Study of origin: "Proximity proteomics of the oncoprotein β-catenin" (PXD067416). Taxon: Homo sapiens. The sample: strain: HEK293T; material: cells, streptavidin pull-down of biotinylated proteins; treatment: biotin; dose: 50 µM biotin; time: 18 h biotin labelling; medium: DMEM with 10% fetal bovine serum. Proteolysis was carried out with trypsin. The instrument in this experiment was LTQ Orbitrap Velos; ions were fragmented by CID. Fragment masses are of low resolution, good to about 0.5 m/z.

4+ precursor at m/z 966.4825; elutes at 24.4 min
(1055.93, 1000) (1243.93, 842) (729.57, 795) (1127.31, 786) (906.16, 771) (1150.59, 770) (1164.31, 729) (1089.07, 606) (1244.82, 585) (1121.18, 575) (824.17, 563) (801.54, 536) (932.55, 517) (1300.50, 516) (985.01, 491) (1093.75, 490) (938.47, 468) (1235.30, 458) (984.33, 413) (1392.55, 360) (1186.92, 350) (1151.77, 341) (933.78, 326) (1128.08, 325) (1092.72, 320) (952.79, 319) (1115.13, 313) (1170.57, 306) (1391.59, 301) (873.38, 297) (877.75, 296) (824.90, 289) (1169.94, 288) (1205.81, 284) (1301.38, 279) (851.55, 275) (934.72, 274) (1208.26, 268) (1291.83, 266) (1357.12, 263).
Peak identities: y7 at 801.54 | y8 +M at 932.55 | y10 +SM at 1150.59 | y20 2+ at 1093.75 | y30 3+ at 1089.07 | y32 3+ +QD at 1169.94 | b25 2+ at 1357.12 | b31 3+ at 1121.18 | b24-H2O 2+ at 1291.83 | y22 2+ or b22 2+ at 1186.92 | y10 M+1 at 1151.77
Best candidate: EIIQDVTLHDLDVAN(deam)ARPQGGQDILSMMGQLMKPK
ID confidence: 60%
Alternatives: EIIQDVTLHDLDVANARPQ(deam)GGQDILSMMGQLMKPK, 10%; EIIQDVTLHDLDVANARPQGGQ(deam)DILSMMGQLMKPK, 10%
The site of the modification is ambiguous.
Observed mass: 3861.901 Da